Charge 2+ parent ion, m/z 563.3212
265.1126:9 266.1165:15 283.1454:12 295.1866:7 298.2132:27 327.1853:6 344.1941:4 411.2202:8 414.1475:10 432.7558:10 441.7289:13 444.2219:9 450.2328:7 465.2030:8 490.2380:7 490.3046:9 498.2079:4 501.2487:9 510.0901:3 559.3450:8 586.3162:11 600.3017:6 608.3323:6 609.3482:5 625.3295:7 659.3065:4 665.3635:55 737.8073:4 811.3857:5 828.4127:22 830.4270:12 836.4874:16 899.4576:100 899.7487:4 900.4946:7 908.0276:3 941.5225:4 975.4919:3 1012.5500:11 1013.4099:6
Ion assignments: 608.33 [y6+] | 665.36 [y7+] | 828.41 [y8+] | 899.46 [y9+] | 450.23 [y9++] | 1012.55 [y10+] | 298.21 [b3+] | 811.39 [y8-NH3+] | 441.73 [y9-NH3++]
Proposed peptides:
1. LLAYGGGSIFK (99%)
Chemical formula: C54H84N12O14
Monoisotopic mass: 1124.6230 Da
Intensity explained: 52%
Observed mass: 1124.628 Da
Cleavage: one end was not made by the enzyme

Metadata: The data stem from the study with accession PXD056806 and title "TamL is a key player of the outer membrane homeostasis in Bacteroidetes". This sample is of Flavobacterium johnsoniae origin. Conditions of this sample: medium: CYE medium. Proteins were digested with trypsin. MS used: timsTOF Pro.